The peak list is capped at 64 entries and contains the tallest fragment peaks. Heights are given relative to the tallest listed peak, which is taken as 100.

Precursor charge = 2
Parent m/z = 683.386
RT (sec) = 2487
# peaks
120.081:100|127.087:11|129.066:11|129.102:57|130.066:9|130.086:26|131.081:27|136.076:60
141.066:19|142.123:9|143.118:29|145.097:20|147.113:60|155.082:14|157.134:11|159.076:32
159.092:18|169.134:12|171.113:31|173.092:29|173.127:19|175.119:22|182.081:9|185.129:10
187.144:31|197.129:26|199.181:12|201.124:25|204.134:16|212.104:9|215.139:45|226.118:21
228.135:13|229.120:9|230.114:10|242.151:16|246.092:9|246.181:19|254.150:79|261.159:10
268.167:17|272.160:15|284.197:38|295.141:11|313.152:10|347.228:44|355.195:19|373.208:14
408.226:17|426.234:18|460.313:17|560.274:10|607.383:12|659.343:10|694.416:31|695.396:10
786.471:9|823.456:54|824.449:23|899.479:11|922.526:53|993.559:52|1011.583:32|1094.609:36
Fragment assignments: 147.113 = y1 +K; 246.181 = y2 +V; 347.228 = y3 +T; 460.313 = y4 +L; 607.383 = y5 +F; 694.416 = y6 +S; 823.456 = y7 +E; 922.526 = y8 +V; 993.559 = y9 +A; 1094.609 = y10 +T; 159.076 = b2 +GT; 272.160 = b3 +L; 373.208 = b4 +T; 129.102 = y1-H2O; 130.086 = y1-NH3; 141.066 = b2-H2O; 254.150 = b3-H2O; 355.195 = b4-H2O; 426.234 = b5-H2O; 131.081 = a2; 143.118 = int. AV-CO; 145.097 = int. TA-CO; 155.082 = int. TA-H2O; 171.113 = int. AV; 173.092 = int. TA; 173.127 = int. TV-CO; 187.144 = int. TL-CO; 197.129 = int. TL-H2O; 201.124 = int. TV; 215.139 = int. TL; 229.120 = int. VE; 261.159 = int. FL; 120.081 = imm. F
Proposed peptide: GTLTAVESFLTVK
Certainty: 0.99
Modifications: none; Share of listed intensity explained: 69%; Observed mass: 1364.757 Da; Residues the ladder does not order: G1-T2

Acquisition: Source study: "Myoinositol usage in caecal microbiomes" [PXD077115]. The biological source of the sample is Gallus gallus. The sample: material: enrichment culture cell pellet from caecal digesta; treatment: 13C-labelled myo-inositol, 1 mM; dose: 1 mM; time: 8 hour incubation; medium: anaerobic minimal medium, 39 °C. Peptides were produced with trypsin as the protease. Acquired on Q Exactive HF with HCD.